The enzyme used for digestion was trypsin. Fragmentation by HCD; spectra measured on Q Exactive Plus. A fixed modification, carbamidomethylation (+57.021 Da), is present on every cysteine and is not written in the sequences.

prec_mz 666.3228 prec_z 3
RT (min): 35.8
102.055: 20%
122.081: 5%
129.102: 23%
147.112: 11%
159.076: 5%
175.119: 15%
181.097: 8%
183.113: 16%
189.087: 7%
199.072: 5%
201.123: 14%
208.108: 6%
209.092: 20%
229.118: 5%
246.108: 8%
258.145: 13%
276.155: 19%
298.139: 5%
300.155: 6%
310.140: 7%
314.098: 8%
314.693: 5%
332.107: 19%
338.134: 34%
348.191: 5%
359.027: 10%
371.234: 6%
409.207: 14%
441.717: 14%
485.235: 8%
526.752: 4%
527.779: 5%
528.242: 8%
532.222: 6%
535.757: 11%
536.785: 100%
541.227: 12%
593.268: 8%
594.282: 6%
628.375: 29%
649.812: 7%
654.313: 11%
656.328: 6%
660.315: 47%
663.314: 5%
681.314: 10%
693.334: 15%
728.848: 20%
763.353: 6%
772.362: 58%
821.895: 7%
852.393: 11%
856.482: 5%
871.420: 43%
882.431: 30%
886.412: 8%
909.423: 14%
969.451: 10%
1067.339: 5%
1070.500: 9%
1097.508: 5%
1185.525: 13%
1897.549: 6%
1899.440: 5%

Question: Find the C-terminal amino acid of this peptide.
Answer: Lysine, written K.

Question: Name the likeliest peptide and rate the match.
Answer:
* QPEVSASLDTSPEKHDEK (prob. 99%)

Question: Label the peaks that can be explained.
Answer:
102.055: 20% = imm(E)
122.081: 5% = n/a
129.102: 23% = y1-H2O
147.112: 11% = y1
159.076: 5% = internal SA
175.119: 15% = n/a
181.097: 8% = n/a
183.113: 16% = internal SL-H2O
189.087: 7% = internal TS
199.072: 5% = n/a
201.123: 14% = internal SL
208.108: 6% = b2-H2O
209.092: 20% = b2-NH3
229.118: 5% = internal EV
246.108: 8% = internal SAS
258.145: 13% = y2-H2O
276.155: 19% = y2
298.139: 5% = n/a
300.155: 6% = n/a
310.140: 7% = n/a
314.098: 8% = n/a
314.693: 5% = n/a
332.107: 19% = n/a
338.134: 34% = b3-NH3
348.191: 5% = n/a
359.027: 10% = n/a
371.234: 6% = n/a
409.207: 14% = n/a
441.717: 14% = y7++
485.235: 8% = y8++
526.752: 4% = y9-H2O++
527.779: 5% = n/a
528.242: 8% = y4
532.222: 6% = n/a
535.757: 11% = y9++
536.785: 100% = n/a
541.227: 12% = n/a
593.268: 8% = y10++
594.282: 6% = b6-H2O
628.375: 29% = n/a
649.812: 7% = y11++
654.313: 11% = n/a
656.328: 6% = y5
660.315: 47% = p-H2O+++
663.314: 5% = n/a
681.314: 10% = b7-H2O
693.334: 15% = y12++
728.848: 20% = y13++
763.353: 6% = y14-H2O++
772.362: 58% = y14++
821.895: 7% = y15++
852.393: 11% = b16-H2O++
856.482: 5% = n/a
871.420: 43% = n/a
882.431: 30% = y7
886.412: 8% = y16++
909.423: 14% = b9-H2O
969.451: 10% = y8
1067.339: 5% = n/a
1070.500: 9% = y9
1097.508: 5% = b11-H2O
1185.525: 13% = y10
1897.549: 6% = n/a
1899.440: 5% = n/a

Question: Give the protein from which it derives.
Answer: Uncharacterized protein (MARPO_0081s0068, A0A2R6WKH0), residues 5068 to 5085.

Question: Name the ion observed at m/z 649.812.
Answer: At m/z 649.812 the ion is y11++, which denotes the last 11 residues (LDTSPEKHDEK), charge 2+.

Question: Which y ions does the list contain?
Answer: y1, y2, y4, y5, y7, y8, y9, y10, y11, y12, y13, y14, y15 and y16.